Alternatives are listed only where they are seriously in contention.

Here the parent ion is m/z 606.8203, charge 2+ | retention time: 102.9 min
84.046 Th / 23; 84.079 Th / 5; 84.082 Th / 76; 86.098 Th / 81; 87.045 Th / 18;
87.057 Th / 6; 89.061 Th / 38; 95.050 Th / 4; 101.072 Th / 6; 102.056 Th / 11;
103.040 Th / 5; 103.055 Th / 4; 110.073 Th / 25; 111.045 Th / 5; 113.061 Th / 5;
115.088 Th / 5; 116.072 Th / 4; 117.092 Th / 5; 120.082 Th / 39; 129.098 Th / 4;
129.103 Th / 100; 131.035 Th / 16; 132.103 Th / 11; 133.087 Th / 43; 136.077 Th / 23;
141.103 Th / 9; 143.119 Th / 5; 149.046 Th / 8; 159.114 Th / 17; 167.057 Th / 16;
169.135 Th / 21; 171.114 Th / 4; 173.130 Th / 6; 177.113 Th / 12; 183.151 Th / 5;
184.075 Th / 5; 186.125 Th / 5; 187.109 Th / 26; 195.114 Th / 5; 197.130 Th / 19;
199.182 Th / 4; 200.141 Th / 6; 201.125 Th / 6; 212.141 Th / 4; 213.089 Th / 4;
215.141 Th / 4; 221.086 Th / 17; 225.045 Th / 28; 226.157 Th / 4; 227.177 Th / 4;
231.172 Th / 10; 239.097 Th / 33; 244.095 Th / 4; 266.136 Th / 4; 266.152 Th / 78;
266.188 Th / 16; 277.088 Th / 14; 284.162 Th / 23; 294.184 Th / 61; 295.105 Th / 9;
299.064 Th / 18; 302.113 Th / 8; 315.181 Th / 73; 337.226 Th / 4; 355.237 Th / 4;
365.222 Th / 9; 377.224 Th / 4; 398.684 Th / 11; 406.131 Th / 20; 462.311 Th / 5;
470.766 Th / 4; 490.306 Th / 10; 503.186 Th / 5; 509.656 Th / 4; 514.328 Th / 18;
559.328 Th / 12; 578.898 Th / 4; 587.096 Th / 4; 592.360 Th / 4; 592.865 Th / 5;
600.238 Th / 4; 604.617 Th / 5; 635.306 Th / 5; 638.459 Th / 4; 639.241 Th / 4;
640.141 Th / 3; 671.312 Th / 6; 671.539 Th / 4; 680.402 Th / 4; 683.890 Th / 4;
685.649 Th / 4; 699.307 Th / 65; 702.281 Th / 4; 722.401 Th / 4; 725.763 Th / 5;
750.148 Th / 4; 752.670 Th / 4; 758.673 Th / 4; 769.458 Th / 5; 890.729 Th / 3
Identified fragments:
mz,ion
84.046,imm. E-H2O
86.098,imm. L/I
102.056,imm. E
132.103,y1+
213.089,b2-CH4SO+
231.172,y2+
277.088,b2+
406.131,b3+
503.186,b4+
514.328,y5+
600.238,b5+
635.306,b6-CH4SO+
671.312,a6+
699.307,b6+
Best candidate: M[+15.9949]EEPPVPVSVL
ID confidence: 0.99
Elemental formula: C54H89N11O18S; Monoisotopic mass: 1211.6108 Da; Error: +12.6 ppm; Backbone bonds with an ion: 7 of 10; Protein match: Polyamine-transporting ATPase 13A2 (ATP13A2, Q9NQ11); Protein's organism: Homo sapiens; Measured neutral mass: 1211.626 Da

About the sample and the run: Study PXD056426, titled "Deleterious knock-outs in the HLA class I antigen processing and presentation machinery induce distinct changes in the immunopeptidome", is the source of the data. Sample source (organism): Homo sapiens. The sample: strain: HAP1; material: cultured cells; extract: HLA class I immunopeptides (W6/32 immunoprecipitation). Take into account that no protease digestion was applied to these peptides. The instrument in this experiment was Q Exactive HF; ions were fragmented by HCD.